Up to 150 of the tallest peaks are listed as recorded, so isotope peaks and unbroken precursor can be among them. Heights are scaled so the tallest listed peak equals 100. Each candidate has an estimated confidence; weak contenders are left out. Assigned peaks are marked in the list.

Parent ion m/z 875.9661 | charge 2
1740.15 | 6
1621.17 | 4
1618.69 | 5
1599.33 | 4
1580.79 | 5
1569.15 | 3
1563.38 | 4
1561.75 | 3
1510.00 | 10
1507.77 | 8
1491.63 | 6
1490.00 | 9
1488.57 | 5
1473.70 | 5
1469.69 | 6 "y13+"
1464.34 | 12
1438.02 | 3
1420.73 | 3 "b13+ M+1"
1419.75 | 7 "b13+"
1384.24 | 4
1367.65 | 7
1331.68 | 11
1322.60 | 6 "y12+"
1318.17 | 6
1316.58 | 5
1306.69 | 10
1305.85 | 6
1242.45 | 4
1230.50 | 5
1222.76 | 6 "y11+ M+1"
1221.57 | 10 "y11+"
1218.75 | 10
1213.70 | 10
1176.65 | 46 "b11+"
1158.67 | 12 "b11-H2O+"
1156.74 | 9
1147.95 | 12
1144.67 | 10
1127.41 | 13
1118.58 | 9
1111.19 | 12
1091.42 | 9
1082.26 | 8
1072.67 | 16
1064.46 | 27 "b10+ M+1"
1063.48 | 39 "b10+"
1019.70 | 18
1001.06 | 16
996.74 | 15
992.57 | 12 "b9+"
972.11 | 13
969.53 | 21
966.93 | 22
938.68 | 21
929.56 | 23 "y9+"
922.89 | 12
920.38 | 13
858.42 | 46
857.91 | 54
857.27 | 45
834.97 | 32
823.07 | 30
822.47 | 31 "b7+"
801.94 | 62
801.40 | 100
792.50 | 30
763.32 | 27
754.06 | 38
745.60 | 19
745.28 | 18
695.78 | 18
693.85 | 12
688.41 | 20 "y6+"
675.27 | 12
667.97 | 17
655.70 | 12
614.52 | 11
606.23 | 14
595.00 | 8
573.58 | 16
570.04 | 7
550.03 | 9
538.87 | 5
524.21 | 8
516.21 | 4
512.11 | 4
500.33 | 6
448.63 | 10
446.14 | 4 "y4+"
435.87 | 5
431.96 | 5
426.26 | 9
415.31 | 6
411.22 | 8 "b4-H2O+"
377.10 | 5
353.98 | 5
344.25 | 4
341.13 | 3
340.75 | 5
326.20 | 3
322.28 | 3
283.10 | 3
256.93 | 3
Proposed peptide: IPAFTYEIGAIENSLL, probability 0.90
Calculated monoisotopic mass: 1749.9189 Da; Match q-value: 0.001; Protein: Nuclear segregation protein BFR1 (BFR1, P38934); Protein positions: 282-297; Species: Saccharomyces cerevisiae; Observed mass: 1749.918 Da; Specificity: one end was not made by the enzyme; Order not shown by the fragments: I1-A3, Y6-E7, I8-G9, S14-L16

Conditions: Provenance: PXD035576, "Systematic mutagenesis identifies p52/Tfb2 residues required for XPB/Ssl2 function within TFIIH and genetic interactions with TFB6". Biological source: Saccharomyces cerevisiae. The sample: material: Rad3-protein A immunoprecipitate (TFIIH) from whole-cell extract; medium: CSM minus leucine; extract: IgG pull-down, TEV elution, trypsin digest. Peptides were produced with trypsin as the protease. Source instrument: Orbitrap Eclipse. MS2 resolution: low (0.5 m/z tolerance).